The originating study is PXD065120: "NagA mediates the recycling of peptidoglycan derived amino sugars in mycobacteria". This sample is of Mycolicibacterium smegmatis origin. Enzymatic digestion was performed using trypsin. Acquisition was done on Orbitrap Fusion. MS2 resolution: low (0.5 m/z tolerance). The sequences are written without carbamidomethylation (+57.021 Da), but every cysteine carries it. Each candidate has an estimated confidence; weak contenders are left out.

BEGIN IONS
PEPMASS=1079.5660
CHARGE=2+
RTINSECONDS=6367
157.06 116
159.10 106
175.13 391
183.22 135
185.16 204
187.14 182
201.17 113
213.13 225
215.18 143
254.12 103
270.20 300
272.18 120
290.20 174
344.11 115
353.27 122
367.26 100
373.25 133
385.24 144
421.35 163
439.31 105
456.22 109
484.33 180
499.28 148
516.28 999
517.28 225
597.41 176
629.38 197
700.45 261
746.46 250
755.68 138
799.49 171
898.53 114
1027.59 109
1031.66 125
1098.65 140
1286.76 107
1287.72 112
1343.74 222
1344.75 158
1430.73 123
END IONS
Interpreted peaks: 175.13 [y1 +R] | 290.20 [y2 +D] | 516.28 [y4 +PE] | 629.38 [y5 +L] | 700.45 [y6 +A] | 799.49 [y7 +V] | 898.53 [y8 +V] | 1027.59 [y9 +E] | 1098.65 [y10 +A] | 1286.76 [y12 +GM] | 1343.74 [y13 +G] | 1430.73 [y14 +S] | 213.13 [b2 +VL] | 270.20 [b3 +G] | 484.33 [b5 +LT] | 157.06 [y1-18] | 272.18 [y2-18] | 499.28 [y4-17] | 597.41 [b6-18] | 185.16 [a2] | 517.28 [y4+i] | 1344.75 [y13+i]
Top candidate: VLGLTMLSGGMAEVVALPEDR
Confidence in the match: confident
Modified residues: none
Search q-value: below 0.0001
Observed mass: 2157.117 Da
Stretches of unproven order: V1-L2, L4-T5, M6-L7, G10-M11, P18-E19